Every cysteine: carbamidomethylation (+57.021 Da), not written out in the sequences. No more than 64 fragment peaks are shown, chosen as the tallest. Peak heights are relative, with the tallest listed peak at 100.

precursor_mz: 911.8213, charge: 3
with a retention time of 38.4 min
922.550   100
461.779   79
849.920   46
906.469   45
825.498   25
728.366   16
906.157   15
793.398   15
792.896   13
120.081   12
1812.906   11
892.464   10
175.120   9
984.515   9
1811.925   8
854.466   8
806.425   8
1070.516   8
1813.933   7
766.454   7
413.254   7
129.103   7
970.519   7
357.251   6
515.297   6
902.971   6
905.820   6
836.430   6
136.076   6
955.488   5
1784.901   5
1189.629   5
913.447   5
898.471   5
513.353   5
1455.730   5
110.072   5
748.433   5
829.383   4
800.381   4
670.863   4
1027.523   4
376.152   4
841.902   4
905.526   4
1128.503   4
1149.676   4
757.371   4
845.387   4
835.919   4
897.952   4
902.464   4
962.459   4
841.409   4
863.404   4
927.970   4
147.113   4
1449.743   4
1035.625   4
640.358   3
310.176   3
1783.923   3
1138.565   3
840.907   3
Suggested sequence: VSFGGHLRPELFDENLPPNTPLKR
Probability: 0.90
Elemental formula: C124H193N35O35
Monoisotopic mass: 2732.4398 Da
Mass error: +0.8 ppm
Intensity explained: 66%
Cleavages seen: 9 of 23
Source protein: Proliferation marker protein Ki-67 (MKI67, P46013)
Protein's organism: Homo sapiens
Identified fragments:
110.072	imm(H)
120.081	imm(F)
175.120	y1
413.254	y7^2
461.779	y8^2
513.353	y4
670.863	b12^2
792.896	b14^2
793.398	b14^2 isotope
825.498	y7
840.907	b15-18^2
841.409	b15-17^2
849.920	b15^2
854.466	b8
897.952	b16-17^2
905.526	y8-17
905.820	prec-18^3
906.157	prec-17^3
906.469	b16^2
922.550	y8
1035.625	y9
1149.676	y10
1455.730	b13
1783.923	a16
1811.925	b16

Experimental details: The material is from Homo sapiens. The digestion used trypsin. Fragmentation mode: HCD.